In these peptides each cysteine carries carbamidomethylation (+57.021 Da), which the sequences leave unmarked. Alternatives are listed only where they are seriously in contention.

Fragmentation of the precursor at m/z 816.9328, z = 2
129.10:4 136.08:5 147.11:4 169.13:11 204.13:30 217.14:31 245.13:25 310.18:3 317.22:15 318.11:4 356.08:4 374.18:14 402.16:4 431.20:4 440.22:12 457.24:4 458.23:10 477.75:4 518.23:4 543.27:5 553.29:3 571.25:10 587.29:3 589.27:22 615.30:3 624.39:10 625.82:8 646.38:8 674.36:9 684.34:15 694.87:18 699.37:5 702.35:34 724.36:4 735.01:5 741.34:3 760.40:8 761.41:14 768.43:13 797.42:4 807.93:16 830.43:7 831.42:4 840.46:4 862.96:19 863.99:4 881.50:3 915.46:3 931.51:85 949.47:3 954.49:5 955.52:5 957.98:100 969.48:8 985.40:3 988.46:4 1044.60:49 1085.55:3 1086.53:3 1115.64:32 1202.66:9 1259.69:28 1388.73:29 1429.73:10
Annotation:
129.10	y(1)-18
147.11	y(1)
204.13	y(2)
217.14	a(2)
245.13	b(2)
317.22	y(3)
318.11	internal-MEG
374.18	b(3)
431.20	b(4)
518.23	b(5)
571.25	b(6)-18
589.27	b(6)
646.38	y(6)
674.36	a(7)
684.34	b(7)-18
694.87	y(14)^2
702.35	b(7)
760.40	y(15)^2
761.41	y(7)
797.42	b(8)-18
807.93	prec-18^2
931.51	y(9)
969.48	b(10)-18
1044.60	y(10)
1115.64	y(11)
1202.66	y(12)
1259.69	y(13)
1388.73	y(14)
1429.73	b(14)
First choice: LMEGSAILGDDTLLGK
Chance of being right: 0.99
Also possible: none found
Mods: none
Formula: C70H121N17O25S
Error: +4.3 ppm
Intensity explained: 65%
Organism: Homo sapiens
Observed mass: 1631.851 Da

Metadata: The origin of the sample is Homo sapiens. The data were collected using HCD fragmentation.